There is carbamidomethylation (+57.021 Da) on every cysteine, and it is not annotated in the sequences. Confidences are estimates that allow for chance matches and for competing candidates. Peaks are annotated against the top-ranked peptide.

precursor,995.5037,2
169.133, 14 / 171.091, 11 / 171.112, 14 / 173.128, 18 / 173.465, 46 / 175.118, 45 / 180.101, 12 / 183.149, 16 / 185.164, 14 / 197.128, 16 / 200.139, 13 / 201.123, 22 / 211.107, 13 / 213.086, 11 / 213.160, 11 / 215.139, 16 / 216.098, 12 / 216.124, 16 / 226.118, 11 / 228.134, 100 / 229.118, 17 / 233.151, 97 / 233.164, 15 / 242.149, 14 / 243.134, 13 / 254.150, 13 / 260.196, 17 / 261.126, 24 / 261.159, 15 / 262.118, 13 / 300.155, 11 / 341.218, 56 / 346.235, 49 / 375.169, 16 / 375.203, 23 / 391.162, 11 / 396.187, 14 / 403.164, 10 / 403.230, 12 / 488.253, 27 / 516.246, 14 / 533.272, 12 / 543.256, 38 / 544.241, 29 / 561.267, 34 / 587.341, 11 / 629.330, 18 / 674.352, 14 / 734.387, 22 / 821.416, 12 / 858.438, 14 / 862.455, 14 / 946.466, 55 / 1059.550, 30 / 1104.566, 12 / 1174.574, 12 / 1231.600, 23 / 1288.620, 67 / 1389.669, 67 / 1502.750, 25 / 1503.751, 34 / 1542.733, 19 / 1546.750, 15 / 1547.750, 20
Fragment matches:
mz,ion
175.118,y1 +R
403.230,y3 +LD
734.387,y6 +SMI
946.466,y8 +PD
1059.550,y9 +L
1174.574,y10 +D
1231.600,y11 +G
1288.620,y12 +G
1389.669,y13 +T
1502.750,y14 +L
228.134,b2 +LN
341.218,b3 +I
488.253,b4 +M[+15.9949]
211.107,b2-NH3
200.139,a2
216.098,TGG internal
375.169,NIM[+15.9949] internal
544.241,PDSMI internal
1503.751,y14 isotope
ID: LNIM[+15.9949]LTGGDLPDSMILDR 99%
Mods: oxidation on M4; Chemical formula: C84H144N22O29S2; Monoisotopic mass: 1988.9911 Da; Mass error: +0.9 ppm; Explained intensity: 44%; Bonds covered: 12 of 17; Neutral mass: 1988.993 Da

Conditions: Digestion protease: trypsin. MS instrument: Orbitrap Fusion | fragmentation: HCD.